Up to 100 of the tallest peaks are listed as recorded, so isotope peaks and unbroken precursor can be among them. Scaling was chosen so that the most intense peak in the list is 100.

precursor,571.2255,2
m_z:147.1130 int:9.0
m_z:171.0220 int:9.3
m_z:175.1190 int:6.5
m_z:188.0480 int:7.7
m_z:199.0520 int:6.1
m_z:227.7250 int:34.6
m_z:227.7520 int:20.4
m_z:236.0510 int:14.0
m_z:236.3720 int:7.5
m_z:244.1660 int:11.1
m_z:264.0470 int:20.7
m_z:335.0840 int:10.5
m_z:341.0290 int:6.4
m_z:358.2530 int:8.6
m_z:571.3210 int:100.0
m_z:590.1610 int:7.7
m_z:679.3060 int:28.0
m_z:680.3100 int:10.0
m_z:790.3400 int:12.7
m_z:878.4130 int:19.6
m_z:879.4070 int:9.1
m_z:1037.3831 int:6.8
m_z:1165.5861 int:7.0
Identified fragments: 147.11 is y1 +K; 679.31 is y7; 878.41 is y9 +AQ; 264.05 is b2 +NC[Methylthio]; 335.08 is b3 +A; 790.34 is y8-NH3; 236.05 is a2; 680.31 is y7 iso1
Interpretation: NC[Methylthio]AQGEGSMAK (fairly high, 90%)
Share of listed intensity explained: 33%
Bond coverage: 4 of 10
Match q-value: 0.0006
Source protein: (E3-independent) E2 ubiquitin-conjugating enzyme (UBE2O, Q9C0C9)
Protein positions: 374-384
Precursor neutral mass: 1140.436 Da
Residues the ladder does not order: N1-C2, G5-A10

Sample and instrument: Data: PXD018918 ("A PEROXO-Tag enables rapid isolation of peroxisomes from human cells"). Source organism: Homo sapiens. Recorded for this sample: strain: HEK293T; material: whole-cell lysate; extract: none (whole-cell digest); pool: Control-PEROXO and HA-PEROXO cells combined, high pH fractionated. Digested with trypsin. Data were collected on Q Exactive HF-X.